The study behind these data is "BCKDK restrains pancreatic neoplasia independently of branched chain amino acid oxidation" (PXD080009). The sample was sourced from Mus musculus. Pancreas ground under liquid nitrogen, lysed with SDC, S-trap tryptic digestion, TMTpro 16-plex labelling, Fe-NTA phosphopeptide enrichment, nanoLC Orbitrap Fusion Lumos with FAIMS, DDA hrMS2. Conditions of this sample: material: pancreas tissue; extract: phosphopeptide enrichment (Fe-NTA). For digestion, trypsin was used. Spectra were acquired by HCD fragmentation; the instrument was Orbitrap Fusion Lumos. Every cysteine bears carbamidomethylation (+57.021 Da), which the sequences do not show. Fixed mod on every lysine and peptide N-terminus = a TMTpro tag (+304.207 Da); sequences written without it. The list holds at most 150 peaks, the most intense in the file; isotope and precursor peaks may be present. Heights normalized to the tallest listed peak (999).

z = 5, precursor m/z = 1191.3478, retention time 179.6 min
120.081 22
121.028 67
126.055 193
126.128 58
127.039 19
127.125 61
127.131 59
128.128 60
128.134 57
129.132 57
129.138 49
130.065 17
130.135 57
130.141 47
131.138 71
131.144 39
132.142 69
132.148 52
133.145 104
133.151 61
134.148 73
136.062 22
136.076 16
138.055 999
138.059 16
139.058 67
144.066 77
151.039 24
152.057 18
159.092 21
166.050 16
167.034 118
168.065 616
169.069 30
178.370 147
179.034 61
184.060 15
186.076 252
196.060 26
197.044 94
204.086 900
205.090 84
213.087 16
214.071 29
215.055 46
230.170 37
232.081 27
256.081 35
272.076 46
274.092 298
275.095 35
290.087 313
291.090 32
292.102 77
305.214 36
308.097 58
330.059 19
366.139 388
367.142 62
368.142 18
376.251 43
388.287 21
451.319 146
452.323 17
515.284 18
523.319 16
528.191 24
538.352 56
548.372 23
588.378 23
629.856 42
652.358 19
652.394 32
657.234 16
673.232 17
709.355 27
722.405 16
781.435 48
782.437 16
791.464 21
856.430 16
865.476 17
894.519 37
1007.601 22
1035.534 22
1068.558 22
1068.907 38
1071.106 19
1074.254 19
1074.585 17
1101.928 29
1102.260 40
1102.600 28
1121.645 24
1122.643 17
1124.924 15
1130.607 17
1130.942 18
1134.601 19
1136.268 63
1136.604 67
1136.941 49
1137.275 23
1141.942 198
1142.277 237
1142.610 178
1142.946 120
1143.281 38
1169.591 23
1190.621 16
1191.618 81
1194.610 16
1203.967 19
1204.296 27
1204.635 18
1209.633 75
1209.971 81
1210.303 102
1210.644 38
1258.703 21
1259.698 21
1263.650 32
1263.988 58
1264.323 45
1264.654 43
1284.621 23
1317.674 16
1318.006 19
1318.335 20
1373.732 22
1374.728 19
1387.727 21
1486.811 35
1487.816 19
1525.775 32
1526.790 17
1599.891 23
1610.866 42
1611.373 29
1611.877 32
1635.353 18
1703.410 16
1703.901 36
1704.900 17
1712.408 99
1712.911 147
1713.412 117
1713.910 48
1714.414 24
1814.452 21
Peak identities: y_1 451.32, y_2 538.35, y_3 652.39, y_4 781.44, y_5 894.52, y_6 1007.60, y_7 1121.65, y_8 1258.70, y_8++ 629.86, y_9 1373.73, y_10 1486.81, y_11 1599.89, b_1 376.25, b_2 523.32, b_3 652.36, b_5 865.48, oxonium HexNAc fragment 138.06, oxonium HexNAc fragment 144.07, oxonium HexNAc-2H2O 168.07, oxonium HexNAc-H2O 186.08, oxonium HexNAc 204.09, oxonium NeuAc-H2O 274.09, oxonium NeuGc-H2O 290.09, oxonium NeuAc 292.10, oxonium NeuGc 308.10, oxonium HexHexNAc 366.14, oxonium Hex2HexNAc 528.19, oxonium HexHexNAcNeuAc 657.23, Y0+++ 1074.25, Y1+++ 1141.94, Y2+++ 1209.63, Y3+++ 1263.65, Y4+++ 1317.67, Y0++ 1610.87, Y1++ 1712.41, Imm-F 120.08, Imm-W 159.09, tag ion 305.21, tag reporter 126.13, tag reporter 127.13, tag reporter 127.13, tag reporter 128.13, tag reporter 128.13, tag reporter 129.13, tag reporter 129.14, tag reporter 130.14, tag reporter 130.14, tag reporter 131.14, tag reporter 131.14, tag reporter 132.14, tag reporter 132.15, tag reporter 133.15, tag reporter 133.15, tag reporter 134.15, oxonium HexNAc fragment 13C 139.06, oxonium HexNAc-2H2O 13C 169.07, oxonium HexNAc 13C 205.09, oxonium NeuAc-H2O 13C 275.10, oxonium NeuGc-H2O 13C 291.09, oxonium HexHexNAc 13C 367.14, oxonium HexHexNAc 13C2 368.14, y_1 13C 452.32, y_4 13C 782.44, Y0+++ 13C 1074.59, y_7 13C 1122.64, Y1+++ 13C 1142.28, Y1+++ 13C2 1142.61, Y1+++ 13C3 1142.95, Y2+++ 13C 1209.97, Y2+++ 13C2 1210.30, Y2+++ 13C3 1210.64, y_8 13C 1259.70, Y3+++ 13C 1263.99, Y3+++ 13C2 1264.32, Y3+++ 13C3 1264.65, Y4+++ 13C 1318.01, Y4+++ 13C2 1318.34, y_9 13C 1374.73, y_10 13C 1487.82, Y0++ 13C 1611.37, Y0++ 13C2 1611.88, Y1++ 13C 1712.91, Y1++ 13C2 1713.41, Y1++ 13C3 1713.91
Peptide call: AFEN[Glycan:HexNAc5Hex6Fuc1NeuAc1NeuGc1]VTDLQWLILDHNLLENSK [probable, 90%]
Backbone bonds with an ion: 15 of 21
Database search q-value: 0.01
Protein: Lumican (Lum, P51885)
Protein positions: 85-106
Neutral mass: 5951.703 Da